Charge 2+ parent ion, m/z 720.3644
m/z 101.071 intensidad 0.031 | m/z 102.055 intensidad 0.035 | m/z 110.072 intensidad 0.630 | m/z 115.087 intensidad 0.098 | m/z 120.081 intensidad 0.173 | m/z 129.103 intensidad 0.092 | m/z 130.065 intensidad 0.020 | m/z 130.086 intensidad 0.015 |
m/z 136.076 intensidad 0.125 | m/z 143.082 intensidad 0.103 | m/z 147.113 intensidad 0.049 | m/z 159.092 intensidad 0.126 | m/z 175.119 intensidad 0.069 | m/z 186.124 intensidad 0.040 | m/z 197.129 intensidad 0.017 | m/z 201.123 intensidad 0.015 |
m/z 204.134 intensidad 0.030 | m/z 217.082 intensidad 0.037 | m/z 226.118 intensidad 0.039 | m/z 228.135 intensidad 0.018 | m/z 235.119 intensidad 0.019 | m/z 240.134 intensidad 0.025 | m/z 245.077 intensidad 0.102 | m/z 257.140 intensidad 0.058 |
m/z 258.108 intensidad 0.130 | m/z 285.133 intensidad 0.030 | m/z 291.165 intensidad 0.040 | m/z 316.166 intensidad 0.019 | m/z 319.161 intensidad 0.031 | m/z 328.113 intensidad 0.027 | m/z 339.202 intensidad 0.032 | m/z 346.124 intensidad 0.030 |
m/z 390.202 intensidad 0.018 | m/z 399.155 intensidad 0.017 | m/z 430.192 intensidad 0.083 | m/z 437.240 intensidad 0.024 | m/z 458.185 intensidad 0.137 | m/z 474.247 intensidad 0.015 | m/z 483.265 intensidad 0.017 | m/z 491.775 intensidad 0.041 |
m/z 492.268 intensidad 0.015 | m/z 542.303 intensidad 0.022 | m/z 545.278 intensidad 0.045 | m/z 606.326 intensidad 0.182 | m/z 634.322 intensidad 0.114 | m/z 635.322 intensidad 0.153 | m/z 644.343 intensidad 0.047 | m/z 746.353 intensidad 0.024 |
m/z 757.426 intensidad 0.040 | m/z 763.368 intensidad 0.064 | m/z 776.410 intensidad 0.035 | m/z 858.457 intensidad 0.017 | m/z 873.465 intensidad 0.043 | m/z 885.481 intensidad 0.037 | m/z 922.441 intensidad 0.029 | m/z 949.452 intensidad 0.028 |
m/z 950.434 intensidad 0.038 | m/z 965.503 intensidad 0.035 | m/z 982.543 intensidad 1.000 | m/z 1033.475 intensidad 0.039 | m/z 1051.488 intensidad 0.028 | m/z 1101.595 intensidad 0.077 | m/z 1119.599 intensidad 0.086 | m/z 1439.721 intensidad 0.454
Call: (+42.01)-MFHPQLVAGGANR (confident)
Mods: acetylation on the N-terminus | Precursor error: +0.2 ppm | Bond coverage: 7 of 12 | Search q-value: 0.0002 | Precursor neutral mass: 1438.714 Da
Annotated peaks: 101.07 Imm-Q, 110.07 Imm-H, 120.08 Imm-F, 175.12 y1, 226.12 internal PQ, 228.14 internal VAG, 235.12 internal HP, 257.14 internal FH-CO, 285.13 internal FH, 339.20 internal PQL, 430.19 a3, 458.19 b3, 483.27 y10-NH3^2, 491.78 y10^2, 545.28 y6, 644.34 y7, 757.43 y8, 885.48 y9, 949.45 b8-NH3, 982.54 y10, 1119.60 y11, 1439.72 p

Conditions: Source species: Trypanosoma brucei. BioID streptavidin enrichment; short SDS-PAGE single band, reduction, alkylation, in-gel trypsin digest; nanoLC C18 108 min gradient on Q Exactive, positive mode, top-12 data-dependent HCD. Protein digestion was performed with trypsin. The spectra were recorded on Q Exactive. Where isotope peaks gave a fragment's charge, it was converted to its singly charged m/z.